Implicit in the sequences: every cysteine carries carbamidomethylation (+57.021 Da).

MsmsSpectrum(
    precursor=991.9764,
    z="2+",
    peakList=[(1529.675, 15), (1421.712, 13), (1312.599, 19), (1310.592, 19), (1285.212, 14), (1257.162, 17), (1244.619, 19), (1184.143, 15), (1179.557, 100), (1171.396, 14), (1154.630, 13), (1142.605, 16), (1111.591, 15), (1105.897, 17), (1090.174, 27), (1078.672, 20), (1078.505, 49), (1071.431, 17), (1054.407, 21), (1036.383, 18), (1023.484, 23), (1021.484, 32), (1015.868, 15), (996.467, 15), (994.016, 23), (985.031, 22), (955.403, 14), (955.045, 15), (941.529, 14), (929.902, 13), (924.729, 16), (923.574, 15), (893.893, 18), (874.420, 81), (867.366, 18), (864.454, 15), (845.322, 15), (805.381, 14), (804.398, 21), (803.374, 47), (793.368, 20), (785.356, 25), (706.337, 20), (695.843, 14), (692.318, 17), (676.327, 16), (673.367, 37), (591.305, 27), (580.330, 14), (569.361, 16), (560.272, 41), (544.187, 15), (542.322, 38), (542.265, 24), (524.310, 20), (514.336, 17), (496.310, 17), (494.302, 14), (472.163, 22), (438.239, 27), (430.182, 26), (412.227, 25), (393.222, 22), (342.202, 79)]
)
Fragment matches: 342.202 [b3], 524.310 [b5-H2O], 542.322 [b5], 544.187 [int. PDTDD], 591.305 [y5], 673.367 [b6], 706.337 [y6], 785.356 [y7-H2O], 803.374 [y7], 804.398 [b7], 874.420 [y8], 1021.484 [y9], 1078.505 [y10], 1179.557 [y11], 1310.592 [y12]
Hits:
1. ILDISMMTGFAPDTDDLK (0.99)
Elemental formula: C86H139N19O30S2 | Calculated monoisotopic mass: 1981.9377 Da | Precursor error: +0.3 ppm | Explained intensity: 41% | Cleavages seen: 10 of 17 | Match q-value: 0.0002 | Organism: Homo sapiens | Precursor neutral mass: 1981.938 Da

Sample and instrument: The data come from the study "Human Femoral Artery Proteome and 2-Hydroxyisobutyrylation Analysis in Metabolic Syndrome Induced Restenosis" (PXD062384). Species sampled: Homo sapiens. Proteins were digested with trypsin. Measured on timsTOF Pro. These are deconvoluted peaks, so an ion of higher charge, the precursor included, can appear at its 1+ m/z.